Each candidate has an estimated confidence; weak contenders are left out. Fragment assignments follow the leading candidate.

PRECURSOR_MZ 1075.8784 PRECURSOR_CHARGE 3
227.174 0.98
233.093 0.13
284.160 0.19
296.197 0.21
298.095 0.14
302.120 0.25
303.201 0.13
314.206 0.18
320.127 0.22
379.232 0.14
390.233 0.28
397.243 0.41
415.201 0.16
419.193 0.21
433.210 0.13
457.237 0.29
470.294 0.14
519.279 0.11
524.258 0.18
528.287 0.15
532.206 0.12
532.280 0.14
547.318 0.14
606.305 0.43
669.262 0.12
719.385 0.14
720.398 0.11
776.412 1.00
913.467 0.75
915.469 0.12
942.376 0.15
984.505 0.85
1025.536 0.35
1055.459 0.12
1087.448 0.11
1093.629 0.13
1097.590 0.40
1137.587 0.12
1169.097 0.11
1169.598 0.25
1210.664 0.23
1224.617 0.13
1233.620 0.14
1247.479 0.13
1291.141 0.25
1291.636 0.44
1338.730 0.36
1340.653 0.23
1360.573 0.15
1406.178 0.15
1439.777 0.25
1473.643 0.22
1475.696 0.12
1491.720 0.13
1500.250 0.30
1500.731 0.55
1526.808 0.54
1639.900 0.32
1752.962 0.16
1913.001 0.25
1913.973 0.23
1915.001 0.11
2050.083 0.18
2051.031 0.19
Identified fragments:
y3 +VGK: 303.201
y4 +S: 390.233
y5 +E: 519.279
y6 +S: 606.305
y7 +L: 719.385
y8 +G: 776.412
y9 +H: 913.467
y9^2+: 457.237
y10 +A: 984.505
y11 +I: 1097.590
y12 +L: 1210.664
y14 +GA: 1338.730
y15 +T: 1439.777
y15^2+: 720.398
y16 +S: 1526.808
y17 +I: 1639.900
y18 +I: 1752.962
y19 +C[Carbamidomethyl]: 1913.001
y20 +H: 2050.083
y20^2+: 1025.536
y23^2+ +GMV: 1169.097
y24^2+ +E: 1233.620
y25^2+ +D: 1291.141
y26^2+ +V: 1340.653
y27^2+ +M: 1406.178
b2 +II: 227.174
b3 +S: 314.206
b13: 1473.643
y24-H2O^2+: 1224.617
y29-NH3^2+: 1491.720
b3-H2O: 296.197
b4-H2O: 397.243
b5-H2O: 528.287
internal TM: 233.093
internal HC[Carbamidomethyl]: 298.095
internal STM: 320.127
internal STMV: 419.193
internal ISTM: 433.210
internal HC[Carbamidomethyl]II: 524.258
y23^2+ iso1: 1169.598
y25^2+ iso1: 1291.636
Proposed peptides:
* IISTMVDEGMVHC[Carbamidomethyl]IISTGALIAHGLSESVGK | 99%
Modifications: carbamidomethylation on C13 | Bonds covered: 24 of 30 | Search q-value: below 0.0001 | From protein: Putative Deoxyhypusine synthase (NITMOv2_4302, A0A0K2GII3) | Protein positions: 79-109 | Taxon: Nitrospira moscoviensis | Precursor neutral mass: 3224.613 Da | Order not shown by the fragments: G9-V11, G18-A19, V29-K31

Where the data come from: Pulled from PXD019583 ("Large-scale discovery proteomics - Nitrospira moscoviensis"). This one is from Nitrospira moscoviensis. Sample details: run type: fraction series; strain: M-1; genome: NZ_CP011801.1; material: cells; medium: NOB mineral salts medium with nitrite; setting: membrane bioreactor, steady state; extract: soluble protein fraction, high pH reversed-phase fractionated; fraction: high pH fraction 8. Digestion of the proteins employed trypsin. Mass spectrometer: Q Exactive.